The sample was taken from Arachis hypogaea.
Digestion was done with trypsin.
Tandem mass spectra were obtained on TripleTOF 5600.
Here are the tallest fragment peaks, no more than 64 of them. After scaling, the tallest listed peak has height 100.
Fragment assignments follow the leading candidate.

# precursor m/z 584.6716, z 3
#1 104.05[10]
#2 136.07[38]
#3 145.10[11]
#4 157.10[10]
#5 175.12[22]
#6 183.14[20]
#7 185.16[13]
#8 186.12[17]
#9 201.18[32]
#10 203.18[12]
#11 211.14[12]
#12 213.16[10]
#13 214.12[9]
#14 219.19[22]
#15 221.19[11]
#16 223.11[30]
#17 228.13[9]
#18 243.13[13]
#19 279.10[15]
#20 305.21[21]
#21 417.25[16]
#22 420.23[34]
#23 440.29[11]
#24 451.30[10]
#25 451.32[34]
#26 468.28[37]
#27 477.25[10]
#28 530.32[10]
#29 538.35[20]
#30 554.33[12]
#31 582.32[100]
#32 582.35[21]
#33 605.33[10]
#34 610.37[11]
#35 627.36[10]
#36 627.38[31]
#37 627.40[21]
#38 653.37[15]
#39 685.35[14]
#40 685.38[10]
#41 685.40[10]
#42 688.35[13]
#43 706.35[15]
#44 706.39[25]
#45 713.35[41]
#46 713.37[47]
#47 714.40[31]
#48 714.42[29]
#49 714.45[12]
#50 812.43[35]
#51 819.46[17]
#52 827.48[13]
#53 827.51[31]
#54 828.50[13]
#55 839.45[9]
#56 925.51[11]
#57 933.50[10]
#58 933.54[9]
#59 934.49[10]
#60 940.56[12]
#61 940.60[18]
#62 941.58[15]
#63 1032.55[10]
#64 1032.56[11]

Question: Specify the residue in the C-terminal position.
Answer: R (arginine).

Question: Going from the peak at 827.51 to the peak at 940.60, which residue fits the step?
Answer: The spacing comes out at 113.09. That corresponds to leucine or isoleucine (L/I), residue mass 113.08.

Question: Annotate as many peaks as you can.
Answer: imm(M) = 104.05, imm(Y) = 136.07, y(1) = 175.12, y(3) = 417.25, a(1) = 440.29, b(1) = 468.28, y(4) = 530.32, a(2) = 554.33, b(2) = 582.32, y(5)-NH3 = 610.37, y(5) = 627.38, a(3) = 685.38, b(3) = 713.37, y(6) = 714.42, b(4) = 812.43, y(7) = 827.51, b(5) = 925.51, y(8) = 940.60

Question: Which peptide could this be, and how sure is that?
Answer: [iTRAQ8plex]-YNMVIISPILER
Confidence: 99%
Alternative assignments: nothing close

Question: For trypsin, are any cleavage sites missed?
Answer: There are none.

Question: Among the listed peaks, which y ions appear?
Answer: y1, y3, y4, y5, y6, y7 and y8.

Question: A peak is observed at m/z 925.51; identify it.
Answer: The m/z 925.51 peak is b(5), meaning the first 5 residues (YNMVI), charge 1+.

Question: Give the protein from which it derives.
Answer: Beta-ureidopropionase (Ahy_A03g011825, A0A445DRU5), residues 180 to 191 (shared; other genes: 1).